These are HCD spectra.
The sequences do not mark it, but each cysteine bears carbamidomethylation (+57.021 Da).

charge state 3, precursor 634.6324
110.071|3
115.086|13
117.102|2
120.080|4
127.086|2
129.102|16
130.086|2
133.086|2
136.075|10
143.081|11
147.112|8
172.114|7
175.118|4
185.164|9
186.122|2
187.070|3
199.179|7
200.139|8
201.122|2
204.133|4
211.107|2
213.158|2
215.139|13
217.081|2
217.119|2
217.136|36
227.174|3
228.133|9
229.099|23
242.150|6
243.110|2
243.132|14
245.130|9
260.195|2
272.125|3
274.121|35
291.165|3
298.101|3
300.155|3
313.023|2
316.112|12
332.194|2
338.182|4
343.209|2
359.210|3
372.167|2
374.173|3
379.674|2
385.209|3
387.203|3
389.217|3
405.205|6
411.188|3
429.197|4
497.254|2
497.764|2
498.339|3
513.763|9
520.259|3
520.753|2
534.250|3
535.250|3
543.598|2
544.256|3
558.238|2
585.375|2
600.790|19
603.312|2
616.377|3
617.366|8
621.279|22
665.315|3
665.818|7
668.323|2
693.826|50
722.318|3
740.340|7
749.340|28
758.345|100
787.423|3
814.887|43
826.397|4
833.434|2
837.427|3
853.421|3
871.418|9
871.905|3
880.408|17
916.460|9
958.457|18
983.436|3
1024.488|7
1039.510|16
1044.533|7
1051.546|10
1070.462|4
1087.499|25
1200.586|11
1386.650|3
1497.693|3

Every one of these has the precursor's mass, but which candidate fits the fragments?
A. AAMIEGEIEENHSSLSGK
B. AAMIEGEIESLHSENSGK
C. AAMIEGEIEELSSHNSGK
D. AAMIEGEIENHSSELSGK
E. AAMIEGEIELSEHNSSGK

B = AAMIEGEIESLHSENSGK. Matched fragment ions of the b and y series: 17 for A, 24 for B, 20 for C, 17 for D and 18 for E.

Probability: 0.99
Assignments: immonium H = 110.071, a2 = 115.086, y1-H2O = 129.102, y1-NH3 = 130.086, b2 = 143.081, y1 = 147.112, y2-H2O = 186.122, internal EG = 187.070, internal SL = 201.122, y2 = 204.133, internal IE-CO = 215.139, internal ES = 217.081, internal MI-CO = 217.136, internal IE = 243.132, internal MI = 245.130, b3 = 274.121, y3 = 291.165, internal EGE-H2O = 298.101, internal IEG = 300.155, internal EGE = 316.112, internal SLH = 338.182, a4 = 359.210, internal MIE = 374.173, y7++ = 379.674, b4 = 387.203, y4 = 405.205, internal IEGE = 429.197, y5 = 534.250, y10-H2O++ = 535.250, y15+++ = 543.598, y10++ = 544.256, y11++ = 600.790, y6 = 621.279, y12++ = 665.315, y13++ = 693.826, b14++ = 749.340, y7 = 758.345, y15++ = 814.887, y8-H2O = 853.421, y8 = 871.418, y16-NH3++ = 871.905, y16++ = 880.408, y9 = 958.457, y10-NH3 = 1070.462, y10 = 1087.499, y11 = 1200.586, y13 = 1386.650, b14 = 1497.693